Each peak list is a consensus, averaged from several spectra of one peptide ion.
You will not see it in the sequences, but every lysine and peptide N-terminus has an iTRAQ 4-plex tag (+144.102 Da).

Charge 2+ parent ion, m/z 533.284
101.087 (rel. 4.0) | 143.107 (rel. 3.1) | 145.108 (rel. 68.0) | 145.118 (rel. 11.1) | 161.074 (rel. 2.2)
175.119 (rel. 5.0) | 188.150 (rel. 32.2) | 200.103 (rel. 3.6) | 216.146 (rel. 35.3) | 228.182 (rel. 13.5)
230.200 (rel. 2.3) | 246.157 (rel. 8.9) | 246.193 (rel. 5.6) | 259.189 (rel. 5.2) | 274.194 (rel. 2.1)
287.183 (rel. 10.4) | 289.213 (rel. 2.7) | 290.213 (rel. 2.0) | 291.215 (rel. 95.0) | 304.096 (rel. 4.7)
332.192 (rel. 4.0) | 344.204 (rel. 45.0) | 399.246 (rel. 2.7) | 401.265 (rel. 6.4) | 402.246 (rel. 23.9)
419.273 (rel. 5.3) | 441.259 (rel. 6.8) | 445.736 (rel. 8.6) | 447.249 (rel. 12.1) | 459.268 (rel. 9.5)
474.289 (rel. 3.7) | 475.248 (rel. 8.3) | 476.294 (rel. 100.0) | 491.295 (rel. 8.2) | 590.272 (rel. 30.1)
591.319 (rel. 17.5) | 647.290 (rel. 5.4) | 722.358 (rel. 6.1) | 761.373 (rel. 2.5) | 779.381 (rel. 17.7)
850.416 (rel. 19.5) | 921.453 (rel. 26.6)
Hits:
#1 AAGMDGQK 99%
Modified residues: only the fixed ones
Share of listed intensity explained: 82%
Source protein: V-type proton ATPase catalytic subunit A (VHA-A, O23654)
Residues: 561-568
Residues whose order the peaks leave open: none
Assigned peaks:
101.087 (rel. 4.0) n/a | 143.107 (rel. 3.1) n/a | 145.108 (rel. 68.0) whole tag | 145.118 (rel. 11.1) n/a | 161.074 (rel. 2.2) n/a
175.119 (rel. 5.0) n/a | 188.150 (rel. 32.2) a1 | 200.103 (rel. 3.6) n/a | 216.146 (rel. 35.3) b1 | 228.182 (rel. 13.5) n/a
230.200 (rel. 2.3) n/a | 246.157 (rel. 8.9) n/a | 246.193 (rel. 5.6) n/a | 259.189 (rel. 5.2) a2 | 274.194 (rel. 2.1) n/a
287.183 (rel. 10.4) b2 | 289.213 (rel. 2.7) n/a | 290.213 (rel. 2.0) n/a | 291.215 (rel. 95.0) y1 | 304.096 (rel. 4.7) int GMD
332.192 (rel. 4.0) n/a | 344.204 (rel. 45.0) b3 | 399.246 (rel. 2.7) n/a | 401.265 (rel. 6.4) y2-H2O | 402.246 (rel. 23.9) y2-NH3
419.273 (rel. 5.3) y2 | 441.259 (rel. 6.8) n/a | 445.736 (rel. 8.6) n/a | 447.249 (rel. 12.1) a4 | 459.268 (rel. 9.5) y3-NH3
474.289 (rel. 3.7) n/a | 475.248 (rel. 8.3) b4 | 476.294 (rel. 100.0) y3 | 491.295 (rel. 8.2) n/a | 590.272 (rel. 30.1) b5
591.319 (rel. 17.5) y4 | 647.290 (rel. 5.4) b6 | 722.358 (rel. 6.1) y5 | 761.373 (rel. 2.5) y6-H2O | 779.381 (rel. 17.7) y6
850.416 (rel. 19.5) y7 | 921.453 (rel. 26.6) n/a

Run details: Sample: Arabidopsis thaliana. The experiment used HCD for fragmentation.